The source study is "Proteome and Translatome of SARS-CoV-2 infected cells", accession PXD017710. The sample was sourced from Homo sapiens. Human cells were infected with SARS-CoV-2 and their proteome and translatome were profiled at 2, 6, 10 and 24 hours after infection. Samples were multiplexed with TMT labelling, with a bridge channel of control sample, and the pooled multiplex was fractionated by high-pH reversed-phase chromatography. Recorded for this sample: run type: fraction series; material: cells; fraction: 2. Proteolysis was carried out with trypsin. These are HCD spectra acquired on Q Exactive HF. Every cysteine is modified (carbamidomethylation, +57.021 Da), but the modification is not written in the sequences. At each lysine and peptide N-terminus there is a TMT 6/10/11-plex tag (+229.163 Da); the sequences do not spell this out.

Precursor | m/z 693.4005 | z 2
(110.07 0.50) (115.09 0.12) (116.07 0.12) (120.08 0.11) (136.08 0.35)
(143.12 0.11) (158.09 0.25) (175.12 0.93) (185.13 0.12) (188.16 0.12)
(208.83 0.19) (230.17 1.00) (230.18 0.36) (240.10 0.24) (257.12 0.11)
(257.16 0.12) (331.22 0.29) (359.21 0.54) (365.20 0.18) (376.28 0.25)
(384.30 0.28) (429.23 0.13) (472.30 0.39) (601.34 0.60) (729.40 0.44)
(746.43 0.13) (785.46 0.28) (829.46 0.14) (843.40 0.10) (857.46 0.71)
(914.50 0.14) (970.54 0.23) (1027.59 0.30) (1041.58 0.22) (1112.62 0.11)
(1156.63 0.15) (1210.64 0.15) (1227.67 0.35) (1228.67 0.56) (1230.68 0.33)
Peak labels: 230.17 tag ion | 175.12 y1 | 857.46 b5 | 601.34 b3 | 359.21 b1 | 729.40 b4 | 472.30 b2 | 1027.59 y9 | 331.22 a1 | 785.46 y7 | 158.09 y1-NH3 | 970.54 b6 | 1041.58 b7 | 914.50 y8 | 829.46 a5 | 257.16 y2-NH3 | 185.13 internal LA | 1112.62 b8 | 257.12 internal QQ
Top hit: ELEQQLAAVR [high, 99%]
Modified residues: only the fixed ones; Intensity explained: 59%; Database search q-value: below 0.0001; Organism: Homo sapiens